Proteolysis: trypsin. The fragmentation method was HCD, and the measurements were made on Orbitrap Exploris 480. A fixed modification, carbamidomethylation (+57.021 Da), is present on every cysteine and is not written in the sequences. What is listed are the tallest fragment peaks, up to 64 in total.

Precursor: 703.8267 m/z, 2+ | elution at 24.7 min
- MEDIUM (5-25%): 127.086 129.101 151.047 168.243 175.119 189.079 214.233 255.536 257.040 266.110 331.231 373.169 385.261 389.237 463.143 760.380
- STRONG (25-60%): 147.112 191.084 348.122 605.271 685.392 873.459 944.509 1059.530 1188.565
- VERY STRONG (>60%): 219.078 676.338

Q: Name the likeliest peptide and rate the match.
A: M[Oxidation]AEDALNEQLEK
Certainty: 99%

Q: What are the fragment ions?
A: 129.10: y_1-H2O; 147.11: y_1; 191.08: a_2; 219.08: b_2; 348.12: b_3; 389.24: y_3; 463.14: b_4; 760.38: y_6; 873.46: y_7; 944.51: y_8; 1059.53: y_9; 1188.57: y_10

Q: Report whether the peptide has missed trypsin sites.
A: None present.